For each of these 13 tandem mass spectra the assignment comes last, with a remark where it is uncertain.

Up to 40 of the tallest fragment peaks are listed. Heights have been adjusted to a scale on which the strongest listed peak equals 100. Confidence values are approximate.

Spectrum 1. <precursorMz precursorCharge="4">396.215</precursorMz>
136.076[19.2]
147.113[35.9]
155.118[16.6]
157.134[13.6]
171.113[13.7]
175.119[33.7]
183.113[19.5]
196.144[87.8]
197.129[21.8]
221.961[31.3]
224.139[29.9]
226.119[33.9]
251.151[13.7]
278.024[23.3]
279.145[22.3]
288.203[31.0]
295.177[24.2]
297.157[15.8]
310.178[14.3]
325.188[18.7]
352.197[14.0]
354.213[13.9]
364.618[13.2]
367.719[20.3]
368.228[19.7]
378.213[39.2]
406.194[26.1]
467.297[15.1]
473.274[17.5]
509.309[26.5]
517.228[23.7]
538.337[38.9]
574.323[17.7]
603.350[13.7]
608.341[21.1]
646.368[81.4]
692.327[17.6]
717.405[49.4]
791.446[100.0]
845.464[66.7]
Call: none found

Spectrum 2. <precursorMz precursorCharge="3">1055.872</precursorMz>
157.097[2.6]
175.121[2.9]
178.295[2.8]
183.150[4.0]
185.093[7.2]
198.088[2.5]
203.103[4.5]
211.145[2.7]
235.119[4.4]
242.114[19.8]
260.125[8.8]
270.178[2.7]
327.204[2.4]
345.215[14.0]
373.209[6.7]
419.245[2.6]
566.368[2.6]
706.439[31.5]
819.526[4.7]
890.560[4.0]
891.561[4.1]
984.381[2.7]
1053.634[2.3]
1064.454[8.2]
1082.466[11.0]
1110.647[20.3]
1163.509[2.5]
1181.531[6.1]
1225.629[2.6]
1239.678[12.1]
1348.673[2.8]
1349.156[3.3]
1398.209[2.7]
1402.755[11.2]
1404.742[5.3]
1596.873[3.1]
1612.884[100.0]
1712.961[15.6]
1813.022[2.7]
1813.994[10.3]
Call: none found

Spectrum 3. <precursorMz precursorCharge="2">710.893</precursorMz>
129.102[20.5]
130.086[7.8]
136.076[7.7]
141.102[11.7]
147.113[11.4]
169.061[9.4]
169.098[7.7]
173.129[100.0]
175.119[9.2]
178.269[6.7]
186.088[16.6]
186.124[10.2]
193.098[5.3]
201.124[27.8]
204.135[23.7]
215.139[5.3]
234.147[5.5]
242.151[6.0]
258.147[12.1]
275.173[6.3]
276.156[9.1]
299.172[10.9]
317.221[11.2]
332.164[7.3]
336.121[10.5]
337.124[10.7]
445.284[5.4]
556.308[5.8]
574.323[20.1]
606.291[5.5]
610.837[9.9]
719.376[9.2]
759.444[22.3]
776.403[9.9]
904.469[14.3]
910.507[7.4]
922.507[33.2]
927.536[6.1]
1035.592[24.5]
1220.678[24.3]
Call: TVGQLYK[Carbamidomethyl]EQLGK
Conf.: 0.75
Ion assignments:
129.102 → y1-18
130.086 → y1-17
136.076 → Y immonium
147.113 → y1
173.129 → a2
186.088 → int. GQ
186.124 → y2-18
201.124 → b2
204.135 → y2
242.151 → int. QL
258.147 → b3
299.172 → int. GQL
317.221 → y3
445.284 → y4
556.308 → y5-18
574.323 → y5
606.291 → int. YK[Carbamidomethyl]EQ
610.837 → y10^2
759.444 → y6
922.507 → y7
1035.592 → y8
1220.678 → y10

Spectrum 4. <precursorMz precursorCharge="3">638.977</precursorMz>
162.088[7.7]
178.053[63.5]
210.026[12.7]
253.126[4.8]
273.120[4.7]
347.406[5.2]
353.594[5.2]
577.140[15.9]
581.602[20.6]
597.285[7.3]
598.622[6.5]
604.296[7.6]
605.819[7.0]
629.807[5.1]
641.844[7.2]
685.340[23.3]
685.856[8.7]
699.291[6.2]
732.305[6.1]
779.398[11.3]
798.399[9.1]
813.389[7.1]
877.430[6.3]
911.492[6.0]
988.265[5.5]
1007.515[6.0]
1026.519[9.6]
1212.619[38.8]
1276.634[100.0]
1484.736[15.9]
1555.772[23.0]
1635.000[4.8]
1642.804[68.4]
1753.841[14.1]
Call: SGQSADSKQDLLSH[Carbamidomethyl]EQK
Conf.: 0.55
Other possibilities: SGQSADSKQDLLSHE[Carbamidomethyl]QK [0.10]
The peaks do not settle the modification site.
Ion assignments under the best match:
273.120 → b3
641.844 → y10^2
685.340 → y5
798.399 → y6
813.389 → y14-17^2
877.430 → y15-17^2
911.492 → y7
1026.519 → y8
1484.736 → y12
1555.772 → y13
1642.804 → y14
1753.841 → y15-17

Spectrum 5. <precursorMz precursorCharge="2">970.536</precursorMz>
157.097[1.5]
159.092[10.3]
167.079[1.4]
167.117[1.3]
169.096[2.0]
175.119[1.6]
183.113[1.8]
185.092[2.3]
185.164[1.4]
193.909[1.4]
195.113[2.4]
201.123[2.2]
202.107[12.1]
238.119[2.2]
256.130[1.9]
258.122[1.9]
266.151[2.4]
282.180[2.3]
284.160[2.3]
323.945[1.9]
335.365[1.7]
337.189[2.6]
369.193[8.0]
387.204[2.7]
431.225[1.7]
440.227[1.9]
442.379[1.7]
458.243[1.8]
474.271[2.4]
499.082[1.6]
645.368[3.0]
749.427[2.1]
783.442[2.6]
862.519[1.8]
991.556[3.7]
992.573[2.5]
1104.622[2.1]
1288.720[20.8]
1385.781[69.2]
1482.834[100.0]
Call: unassigned

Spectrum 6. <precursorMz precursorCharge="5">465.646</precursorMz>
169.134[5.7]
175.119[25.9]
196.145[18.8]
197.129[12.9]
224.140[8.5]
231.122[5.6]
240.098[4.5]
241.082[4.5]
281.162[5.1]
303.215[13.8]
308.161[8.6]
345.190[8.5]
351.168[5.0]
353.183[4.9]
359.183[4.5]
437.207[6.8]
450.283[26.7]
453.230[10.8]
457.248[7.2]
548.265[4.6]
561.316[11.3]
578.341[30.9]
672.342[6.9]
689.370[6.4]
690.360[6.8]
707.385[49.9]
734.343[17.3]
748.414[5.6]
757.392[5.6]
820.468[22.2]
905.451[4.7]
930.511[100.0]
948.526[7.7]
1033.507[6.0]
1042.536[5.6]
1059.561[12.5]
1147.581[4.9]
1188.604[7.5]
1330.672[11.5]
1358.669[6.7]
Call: none found

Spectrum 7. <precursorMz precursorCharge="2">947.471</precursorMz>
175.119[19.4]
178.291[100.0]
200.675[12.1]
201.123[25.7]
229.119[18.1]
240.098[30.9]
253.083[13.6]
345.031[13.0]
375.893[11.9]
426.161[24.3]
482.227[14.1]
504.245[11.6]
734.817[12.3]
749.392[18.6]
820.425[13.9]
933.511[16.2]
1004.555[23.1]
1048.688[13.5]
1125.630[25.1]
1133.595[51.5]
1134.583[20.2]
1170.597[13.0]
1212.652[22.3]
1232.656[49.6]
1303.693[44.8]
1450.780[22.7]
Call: EQADFAVEALAKAT[Dehydrated]YER
Conf.: 0.45
Other possibilities: EQADFAVEALAKATYE[Dehydrated]R [0.40]
The peaks do not settle the modification site.
Ion assignments under the best match:
175.119 → y1
201.123 → int. VE-28
229.119 → int. VE
240.098 → b2-18
426.161 → b4-18
749.392 → y6
820.425 → y7
933.511 → y8
1004.555 → y9
1133.595 → y10
1232.656 → y11
1303.693 → y12
1450.780 → y13

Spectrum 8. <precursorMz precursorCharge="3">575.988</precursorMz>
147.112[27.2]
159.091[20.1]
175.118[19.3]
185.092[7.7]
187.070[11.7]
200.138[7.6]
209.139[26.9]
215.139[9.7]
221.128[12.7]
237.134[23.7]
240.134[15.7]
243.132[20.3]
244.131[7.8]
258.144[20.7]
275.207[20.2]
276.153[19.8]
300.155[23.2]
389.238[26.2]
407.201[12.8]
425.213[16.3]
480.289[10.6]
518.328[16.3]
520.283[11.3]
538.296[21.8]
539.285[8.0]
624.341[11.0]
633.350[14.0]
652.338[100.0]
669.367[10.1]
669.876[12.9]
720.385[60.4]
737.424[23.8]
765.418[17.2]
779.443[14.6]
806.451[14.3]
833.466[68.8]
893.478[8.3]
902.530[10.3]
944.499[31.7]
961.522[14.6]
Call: HVSTLNIQLSDSK[Formyl]KK
Conf.: 0.75
Other possibilities: HVSTLNIQLSDS[Formyl]KKK [0.10]
The peaks do not settle the modification site.
Ion assignments under the best match:
147.112 → y1
209.139 → a2
215.139 → int. TL
237.134 → b2
275.207 → y2
407.201 → b4-18
425.213 → b4
518.328 → y4
520.283 → b5-18
538.296 → b5
624.341 → a6
633.350 → y5
652.338 → b6
720.385 → y6
737.424 → a7
765.418 → b7
833.466 → y7
893.478 → b8
944.499 → y8-17
961.522 → y8

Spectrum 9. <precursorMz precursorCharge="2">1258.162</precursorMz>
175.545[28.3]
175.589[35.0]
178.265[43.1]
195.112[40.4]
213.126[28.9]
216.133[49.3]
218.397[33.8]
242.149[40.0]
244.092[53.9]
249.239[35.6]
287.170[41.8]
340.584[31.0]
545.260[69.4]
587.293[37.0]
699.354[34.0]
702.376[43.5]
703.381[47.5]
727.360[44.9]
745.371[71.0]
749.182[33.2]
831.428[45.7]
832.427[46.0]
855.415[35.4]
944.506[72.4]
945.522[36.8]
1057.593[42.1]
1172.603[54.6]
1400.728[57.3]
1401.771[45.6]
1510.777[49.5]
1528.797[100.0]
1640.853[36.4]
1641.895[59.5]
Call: ASKEESLQIQVQDILEQNEALK as its M+2 isotope
Conf.: 0.65
Other possibilities: ASKEESLQIQVQ[Deamidated]DILEQNEALK as its M+1 isotope [0.20]
The extra dalton could be deamidation or an isotope peak.
Ion assignments under the best match:
287.170 → b3
545.260 → b5
702.376 → y6
703.381 → y6 13C
727.360 → b7-18
745.371 → b7
831.428 → y7
832.427 → y7 13C
855.415 → b8-18
944.506 → y8
1057.593 → y9
1172.603 → y10
1510.777 → y13-17

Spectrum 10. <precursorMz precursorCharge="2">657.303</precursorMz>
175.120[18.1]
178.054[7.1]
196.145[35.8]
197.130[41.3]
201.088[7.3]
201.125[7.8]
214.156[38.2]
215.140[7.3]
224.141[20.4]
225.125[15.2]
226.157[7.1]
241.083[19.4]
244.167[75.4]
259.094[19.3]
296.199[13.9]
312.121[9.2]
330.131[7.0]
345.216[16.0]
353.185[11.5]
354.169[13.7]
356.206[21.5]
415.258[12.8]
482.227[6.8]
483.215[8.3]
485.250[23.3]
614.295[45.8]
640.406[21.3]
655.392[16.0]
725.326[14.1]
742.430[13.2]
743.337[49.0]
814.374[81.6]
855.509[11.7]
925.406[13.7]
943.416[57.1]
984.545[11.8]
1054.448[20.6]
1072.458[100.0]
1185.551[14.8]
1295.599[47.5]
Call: QLEEAEEE[Dehydrated]AQR
Conf.: 0.35
Ion assignments:
175.120 → y1
201.088 → int. EA
214.156 → a2
224.141 → b2-18
225.125 → b2-17
241.083 → int. EE[Dehydrated]
259.094 → int. EE
312.121 → int. EE[Dehydrated]A
330.131 → int. EEA
353.185 → b3-18
354.169 → b3-17
356.206 → y3-18
482.227 → b4-18
483.215 → b4-17
485.250 → y4
614.295 → y5
725.326 → y6-18
743.337 → y6
814.374 → y7
925.406 → y8-18
943.416 → y8
1054.448 → y9-18
1072.458 → y9
1185.551 → y10

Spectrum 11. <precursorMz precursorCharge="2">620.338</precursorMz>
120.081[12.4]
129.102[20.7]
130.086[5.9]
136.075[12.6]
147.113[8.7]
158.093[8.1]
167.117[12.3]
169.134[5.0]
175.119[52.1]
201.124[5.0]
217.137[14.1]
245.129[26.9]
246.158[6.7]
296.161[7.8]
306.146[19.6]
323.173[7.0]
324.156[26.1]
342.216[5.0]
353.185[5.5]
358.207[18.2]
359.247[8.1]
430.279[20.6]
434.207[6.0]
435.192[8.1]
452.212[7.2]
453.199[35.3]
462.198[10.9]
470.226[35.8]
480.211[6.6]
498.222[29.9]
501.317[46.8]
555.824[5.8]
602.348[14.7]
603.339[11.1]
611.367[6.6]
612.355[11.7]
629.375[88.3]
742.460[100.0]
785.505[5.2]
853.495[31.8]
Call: KEEE[Dehydrated]LQAALAR
Conf.: 0.80
Ion assignments:
158.093 → y1-17
175.119 → y1
246.158 → y2
342.216 → y3-17
353.185 → int. E[Dehydrated]LQ
430.279 → y4
470.226 → a4
480.211 → b4-18
498.222 → b4
501.317 → y5
612.355 → y6-17
629.375 → y6
742.460 → y7
853.495 → y8

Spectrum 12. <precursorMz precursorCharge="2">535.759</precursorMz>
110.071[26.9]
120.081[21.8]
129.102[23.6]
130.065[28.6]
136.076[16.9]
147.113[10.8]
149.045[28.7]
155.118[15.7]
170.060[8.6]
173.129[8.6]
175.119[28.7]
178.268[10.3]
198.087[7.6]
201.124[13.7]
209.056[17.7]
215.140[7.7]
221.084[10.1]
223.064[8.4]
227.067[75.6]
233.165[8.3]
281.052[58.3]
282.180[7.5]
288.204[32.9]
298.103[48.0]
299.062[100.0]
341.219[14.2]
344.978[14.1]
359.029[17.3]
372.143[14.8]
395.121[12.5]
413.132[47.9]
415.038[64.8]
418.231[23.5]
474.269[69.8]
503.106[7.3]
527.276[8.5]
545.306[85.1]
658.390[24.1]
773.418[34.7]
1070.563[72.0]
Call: EN[Ammonia-loss]ADLAGELR
Conf.: 0.75
Ion assignments:
175.119 → y1
209.056 → b2-18
227.067 → b2
288.204 → y2
298.103 → b3
395.121 → b4-18
413.132 → b4
474.269 → y4
545.306 → y5
658.390 → y6
773.418 → y7

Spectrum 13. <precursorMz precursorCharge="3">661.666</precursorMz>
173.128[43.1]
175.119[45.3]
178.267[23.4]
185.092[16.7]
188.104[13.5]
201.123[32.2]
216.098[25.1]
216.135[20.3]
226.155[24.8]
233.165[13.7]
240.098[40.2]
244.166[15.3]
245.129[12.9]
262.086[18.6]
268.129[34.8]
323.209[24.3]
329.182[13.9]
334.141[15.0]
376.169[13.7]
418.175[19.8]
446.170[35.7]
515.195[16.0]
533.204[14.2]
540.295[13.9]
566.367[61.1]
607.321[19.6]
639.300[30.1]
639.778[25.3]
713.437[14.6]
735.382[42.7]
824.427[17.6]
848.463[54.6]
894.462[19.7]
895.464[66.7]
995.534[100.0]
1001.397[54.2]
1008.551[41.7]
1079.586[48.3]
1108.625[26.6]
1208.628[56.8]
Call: EQADFALEALAK[Carbamidomethyl]ATYER
Conf.: 0.20
Other possibilities: EQADFAIEALAK[Carbamidomethyl]ATYER [0.20]
The sequence fits with Ile and with Leu.
Ion assignments under the best match:
175.119 → y1
240.098 → b2-18
334.141 → int. ADF
540.295 → y9^2
824.427 → y6
895.464 → y7
1008.551 → y8
1079.586 → y9
1208.628 → y10

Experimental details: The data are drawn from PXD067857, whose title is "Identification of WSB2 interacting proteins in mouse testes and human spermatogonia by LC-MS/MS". The study's record names Homo sapiens and Mus musculus. The protease here was trypsin. The peptides were measured on Orbitrap Fusion Lumos. These are deconvoluted peaks, so an ion of higher charge, the precursor included, can appear at its 1+ m/z.